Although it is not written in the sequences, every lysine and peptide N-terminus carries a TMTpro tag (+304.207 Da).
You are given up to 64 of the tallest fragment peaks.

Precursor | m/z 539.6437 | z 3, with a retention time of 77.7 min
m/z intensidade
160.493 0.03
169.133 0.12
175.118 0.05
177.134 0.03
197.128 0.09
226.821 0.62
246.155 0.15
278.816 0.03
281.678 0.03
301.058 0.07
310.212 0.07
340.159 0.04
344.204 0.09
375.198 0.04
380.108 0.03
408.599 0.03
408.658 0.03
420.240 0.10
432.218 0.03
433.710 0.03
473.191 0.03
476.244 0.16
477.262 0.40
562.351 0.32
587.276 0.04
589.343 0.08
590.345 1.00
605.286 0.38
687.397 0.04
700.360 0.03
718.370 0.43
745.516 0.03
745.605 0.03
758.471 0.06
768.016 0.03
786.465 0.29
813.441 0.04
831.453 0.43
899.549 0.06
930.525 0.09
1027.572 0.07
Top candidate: DGIPVLLETEAR - very strong, 99%
Chemical formula: C65[13C]7H122N16[15N]2O23
Error: -0.8 ppm
Share of listed intensity explained: 78%
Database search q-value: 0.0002
Stretches of unproven order: none
Matched peaks: 169.13 int. PV-CO, 175.12 y1, 197.13 int. PV, 246.16 y2, 310.21 int. IPV, 375.20 y3, 420.24 b1, 476.24 y4, 477.26 b2, 562.35 a3, 587.28 y5-H2O, 590.35 b3, 605.29 y5, 687.40 b4, 700.36 y6-H2O, 718.37 y6, 758.47 a5, 786.47 b5, 813.44 y7-H2O, 831.45 y7, 899.55 b6, 930.53 y8, 1027.57 y9

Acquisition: Protein cleavage by trypsin. Instrument | Orbitrap Fusion Lumos.